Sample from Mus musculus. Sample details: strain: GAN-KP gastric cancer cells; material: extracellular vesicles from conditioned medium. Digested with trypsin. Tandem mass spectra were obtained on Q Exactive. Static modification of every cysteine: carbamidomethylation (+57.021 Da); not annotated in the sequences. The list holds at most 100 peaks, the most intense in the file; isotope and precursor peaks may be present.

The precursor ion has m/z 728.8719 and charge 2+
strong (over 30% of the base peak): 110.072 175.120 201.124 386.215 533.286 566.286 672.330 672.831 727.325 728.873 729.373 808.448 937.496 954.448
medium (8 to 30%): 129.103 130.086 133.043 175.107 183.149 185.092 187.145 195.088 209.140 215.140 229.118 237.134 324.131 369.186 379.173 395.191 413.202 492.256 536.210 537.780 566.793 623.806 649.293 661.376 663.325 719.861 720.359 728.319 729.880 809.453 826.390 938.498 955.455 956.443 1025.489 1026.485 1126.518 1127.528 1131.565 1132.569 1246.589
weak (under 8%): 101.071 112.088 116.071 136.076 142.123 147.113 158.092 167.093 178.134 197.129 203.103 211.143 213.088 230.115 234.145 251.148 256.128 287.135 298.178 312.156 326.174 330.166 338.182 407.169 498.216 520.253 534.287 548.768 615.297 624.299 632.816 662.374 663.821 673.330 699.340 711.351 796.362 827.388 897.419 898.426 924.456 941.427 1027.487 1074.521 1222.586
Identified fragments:
175.120,y1 +R
386.215,y3 +PN
533.286,y4 +F
661.376,y5 +K
808.448,y6 +F
937.496,y7 +E
537.780,y8^2 +H
1131.565,y9 +G
566.286,y9^2
1246.589,y10 +D
623.806,y10^2
672.330,y11^2 +P
211.143,b2 +LP
326.174,b3 +D
520.253,b5 +GH
649.293,b6 +E
796.362,b7 +F
924.456,b8 +K
158.092,y1-NH3
369.186,y3-NH3
615.297,y10-NH3^2
663.325,y11-H2O^2
632.816,b11-H2O^2
183.149,a2
298.178,a3
492.256,a5
719.861,prec-H2O^2
728.873,prec^2
167.093,int GH-CO
185.092,int PD-CO
195.088,int GH
213.088,int PD
324.131,int GHE
407.169,int PDGH
536.210,int PDGHE
110.072,imm H
112.088,imm R-NH3
534.287,y4+i
566.793,y9^2+i
662.374,y5+i
663.821,y11-H2O^2+i
672.831,y11^2+i
673.330,y11^2+2i
720.359,prec-H2O^2+i
729.373,prec^2+i
729.880,prec^2+2i
809.453,y6+i
938.498,y7+i
1132.569,y9+i
Candidate: LPDGHEFKFPNR
Posterior probability: 99%
Chemical formula: C67H97N19O18; Mass error: +2.3 ppm; Explained intensity: 61%; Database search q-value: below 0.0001; Measured neutral mass: 1455.729 Da; Order not shown by the fragments: P10-N11